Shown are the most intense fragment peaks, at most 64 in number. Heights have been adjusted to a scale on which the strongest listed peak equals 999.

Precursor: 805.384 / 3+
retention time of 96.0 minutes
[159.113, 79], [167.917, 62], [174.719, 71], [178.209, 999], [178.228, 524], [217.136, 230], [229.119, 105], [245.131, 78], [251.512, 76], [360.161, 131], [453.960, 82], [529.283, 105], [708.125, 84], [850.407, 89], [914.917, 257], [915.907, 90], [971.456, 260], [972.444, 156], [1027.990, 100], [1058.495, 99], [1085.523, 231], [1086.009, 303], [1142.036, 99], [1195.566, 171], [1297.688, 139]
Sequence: MLDLLEDFLEHEGYK[GG]YER
Probability: 90%
Calculated monoisotopic mass: 2413.1260 Da
Share of listed intensity explained: 36%
Backbone bonds with an ion: 7 of 17
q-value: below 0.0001
Source protein: Chromodomain-helicase-DNA-binding protein 4 (CHD4, Q14839)
Position in protein: 1078-1095
Precursor neutral mass: 2413.130 Da
Order not shown by the fragments: E6-E10, E12-R18
Labelled peaks:
[159.113, 79] "?", [167.917, 62] "?", [174.719, 71] "?", [178.209, 999] "?", [178.228, 524] "?", [217.136, 230] "a2", [229.119, 105] "?", [245.131, 78] "b2", [251.512, 76] "?", [360.161, 131] "b3", [453.960, 82] "?", [529.283, 105] "?", [708.125, 84] "?", [850.407, 89] "?", [914.917, 257] "y13(2+)", [915.907, 90] "?", [971.456, 260] "y14(2+)", [972.444, 156] "?", [1027.990, 100] "y15(2+)", [1058.495, 99] "y7", [1085.523, 231] "y16(2+)", [1086.009, 303] "?", [1142.036, 99] "y17(2+)", [1195.566, 171] "y8", [1297.688, 139] "?"

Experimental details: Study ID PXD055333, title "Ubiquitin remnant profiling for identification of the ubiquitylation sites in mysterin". Organism of origin: Homo sapiens. Recorded for this sample: strain: HEK293T; material: cells; genotype: mysterin wild type overexpression; extract: K-ε-GG ubiquitin remnant peptide enrichment. The proteins were cleaved with trypsin. Mass spectrometer Orbitrap Fusion Lumos, fragmentation HCD.